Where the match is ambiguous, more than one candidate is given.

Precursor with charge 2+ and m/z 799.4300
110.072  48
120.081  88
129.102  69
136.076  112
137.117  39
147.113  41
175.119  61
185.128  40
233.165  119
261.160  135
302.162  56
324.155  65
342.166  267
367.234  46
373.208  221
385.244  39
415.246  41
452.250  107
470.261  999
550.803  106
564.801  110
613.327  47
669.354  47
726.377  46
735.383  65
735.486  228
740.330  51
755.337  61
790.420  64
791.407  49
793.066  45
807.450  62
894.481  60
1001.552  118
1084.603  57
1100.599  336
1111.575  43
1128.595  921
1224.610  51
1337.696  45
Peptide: FLLYNRSPHPPEK (prob. 99%)
Matched intensity: 75%; Protein match: Apolipoprotein M (APOM, O95445); Position in protein: 144-156; Measured neutral mass: 1596.845 Da; Residues whose order the peaks leave open: F1-L2, Y4-R6, P8-H9, P11-E12
Peak identities:
110.072  48 imm. H
120.081  88 imm. F
129.102  69 y(1)-H2O
136.076  112 imm. Y
137.117  39 unknown
147.113  41 y(1)
175.119  61 unknown
185.128  40 unknown
233.165  119 a(2)
261.160  135 b(2)
302.162  56 unknown
324.155  65 internal PPE
342.166  267 unknown
367.234  46 unknown
373.208  221 y(3)
385.244  39 unknown
415.246  41 unknown
452.250  107 y(4)-H2O
470.261  999 y(4)
550.803  106 unknown
564.801  110 b(9)++
613.327  47 b(10)++
669.354  47 y(11)++
726.377  46 b(12)++
735.383  65 unknown
735.486  228 unknown
740.330  51 unknown
755.337  61 unknown
790.420  64 precursor-H2O++
791.407  49 y(7)
793.066  45 unknown
807.450  62 b(6)
894.481  60 b(7)
1001.552  118 unknown
1084.603  57 unknown
1100.599  336 a(9)
1111.575  43 b(9)-NH3
1128.595  921 b(9)
1224.610  51 y(10)
1337.696  45 y(11)

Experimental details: Organism of origin: Homo sapiens. Sample conditions: strain: HEK293; material: cells; extract: total proteome; method: SILAC labelling; fraction: 04. Proteolytic enzyme: trypsin. Fragmentation was done with HCD.